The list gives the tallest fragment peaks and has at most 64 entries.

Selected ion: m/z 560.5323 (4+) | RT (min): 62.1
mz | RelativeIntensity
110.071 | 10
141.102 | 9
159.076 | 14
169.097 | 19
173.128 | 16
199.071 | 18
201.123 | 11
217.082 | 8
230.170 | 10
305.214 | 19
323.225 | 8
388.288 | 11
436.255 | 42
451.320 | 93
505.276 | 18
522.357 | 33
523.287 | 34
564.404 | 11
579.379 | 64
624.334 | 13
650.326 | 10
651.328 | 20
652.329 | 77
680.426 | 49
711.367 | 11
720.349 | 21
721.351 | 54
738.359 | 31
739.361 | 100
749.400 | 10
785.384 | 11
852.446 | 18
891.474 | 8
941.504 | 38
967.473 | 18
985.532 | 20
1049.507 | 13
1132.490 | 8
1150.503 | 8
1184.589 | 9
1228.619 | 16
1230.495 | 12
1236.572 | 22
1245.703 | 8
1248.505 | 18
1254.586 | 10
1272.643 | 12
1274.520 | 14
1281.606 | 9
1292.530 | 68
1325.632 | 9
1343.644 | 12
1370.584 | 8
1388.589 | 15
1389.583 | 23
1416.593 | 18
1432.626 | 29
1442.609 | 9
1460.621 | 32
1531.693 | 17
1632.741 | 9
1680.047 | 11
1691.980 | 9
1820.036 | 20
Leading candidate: (tmtpro)-MSESLDTADPAVTGAK(tmtpro) + a calcium ion in place of two protons (+37.947 Da) (site open)
Match probability: 90%
Taxon: Rattus norvegicus; Observed mass: 2238.100 Da
Peak identities:
int PA-CO: 141.10
int TG: 159.08
int PA: 169.10
int SL-CO: 173.13
int SE-H2O: 199.07
int SL: 201.12
int SE: 217.08
cleaved tag: 305.21
b1: 436.26
y1: 451.32
b2-H2O: 505.28
y2: 522.36
b2: 523.29
y3: 579.38
a3: 624.33
b3: 652.33
y4: 680.43
a4: 711.37
b4-H2O: 721.35
b4: 739.36
y13-H2O++: 785.38
b5: 852.45
b6: 967.47
y10: 1272.64
b9-H2O: 1274.52
b9: 1292.53
b10: 1389.58
a11: 1432.63
b11-H2O: 1442.61
b11: 1460.62

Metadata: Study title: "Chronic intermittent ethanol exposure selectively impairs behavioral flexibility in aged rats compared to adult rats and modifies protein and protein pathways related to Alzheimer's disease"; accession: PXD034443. Species sampled: Rattus norvegicus. The sample: material: hippocampus; time: young adult (8 weeks old at start); tmt mix: ethanol gavage and water gavage rats; fraction: 18. For digestion, trypsin was used. Measurements were performed with Q Exactive HF as the instrument.